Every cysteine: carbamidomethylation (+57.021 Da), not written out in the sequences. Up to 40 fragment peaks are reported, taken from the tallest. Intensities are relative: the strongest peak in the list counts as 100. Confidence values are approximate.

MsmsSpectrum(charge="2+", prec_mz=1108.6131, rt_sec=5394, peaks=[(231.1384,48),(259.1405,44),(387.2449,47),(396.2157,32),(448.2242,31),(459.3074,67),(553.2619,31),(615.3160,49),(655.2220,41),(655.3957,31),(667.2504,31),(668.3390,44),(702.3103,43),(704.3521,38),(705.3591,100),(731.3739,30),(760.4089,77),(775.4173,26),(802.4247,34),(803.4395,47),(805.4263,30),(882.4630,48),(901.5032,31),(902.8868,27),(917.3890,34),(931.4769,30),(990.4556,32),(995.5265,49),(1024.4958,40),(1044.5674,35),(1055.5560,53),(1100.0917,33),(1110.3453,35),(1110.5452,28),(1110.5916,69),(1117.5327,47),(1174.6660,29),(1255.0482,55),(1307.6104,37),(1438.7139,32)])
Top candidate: LLSQDFVQIMEDIILTLPK
P(correct): 0.90
Mods: none | Order not fixed by the main ion series: S3-F6, M10-K19
Identified fragments:
- 995.5265: y17²⁺
- 704.3521: b6
- 803.4395: b7
- 931.4769: b8
- 1044.5674: b9
- 1100.0917: precursor-NH3²⁺

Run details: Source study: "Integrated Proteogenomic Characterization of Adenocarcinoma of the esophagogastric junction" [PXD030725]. Sample organism: Homo sapiens. Recorded for this sample: material: esophagogastric junction tissue. Peptides were generated by digestion with trypsin. The measurements were made on autoflex.